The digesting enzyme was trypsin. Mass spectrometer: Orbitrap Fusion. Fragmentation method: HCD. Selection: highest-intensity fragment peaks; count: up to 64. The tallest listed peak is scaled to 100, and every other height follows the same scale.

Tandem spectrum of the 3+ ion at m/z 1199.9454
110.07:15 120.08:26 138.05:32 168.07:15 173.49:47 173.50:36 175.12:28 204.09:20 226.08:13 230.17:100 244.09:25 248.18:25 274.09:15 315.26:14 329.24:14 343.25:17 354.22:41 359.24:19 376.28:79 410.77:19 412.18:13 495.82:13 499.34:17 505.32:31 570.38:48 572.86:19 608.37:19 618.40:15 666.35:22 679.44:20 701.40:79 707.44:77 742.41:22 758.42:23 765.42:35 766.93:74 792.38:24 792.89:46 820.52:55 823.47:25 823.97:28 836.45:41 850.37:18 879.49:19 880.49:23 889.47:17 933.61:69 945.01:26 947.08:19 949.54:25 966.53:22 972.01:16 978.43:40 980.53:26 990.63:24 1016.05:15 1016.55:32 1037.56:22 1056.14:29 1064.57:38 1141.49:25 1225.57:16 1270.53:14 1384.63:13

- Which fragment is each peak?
  110.07 [immonium H] | 175.12 [y1] | 226.08 [int. NE-H2O] | 230.17 [cleaved tag] | 244.09 [int. NE] | 329.24 [b1] | 354.22 [b5++] | 359.24 [y3] | 410.77 [b6++] | 412.18 [int. PGAGE] | 495.82 [b8++] | 499.34 [b3] | 570.38 [b4] | 572.86 [b10++] | 608.37 [b11++] | 679.44 [a5] | 701.40 [b13++] | 707.44 [b5] | 766.93 [b14++] | 820.52 [b6] | 823.47 [b15++] | 823.97 [b15++ iso1] | 850.37 [y7] | 880.49 [b16++] | 933.61 [b7] | 945.01 [b17++] | 972.01 [b18-NH3++] | 978.43 [y9] | 980.53 [b18++] | 990.63 [b8] | 1016.05 [b19++] | 1016.55 [b19++ iso1] | 1141.49 [y10] | 1270.53 [y11]

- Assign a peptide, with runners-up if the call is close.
  1) [TMT6plex]-VLGAHIIGPGAGEMINEAALALEYGASC[Carbamidomethyl]EDIAR - 99%

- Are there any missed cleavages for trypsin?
  No site was missed.

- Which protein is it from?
  Dihydrolipoyl dehydrogenase, mitochondrial (DLD, P09623), residues 450 to 482 (shared; other genes: 3).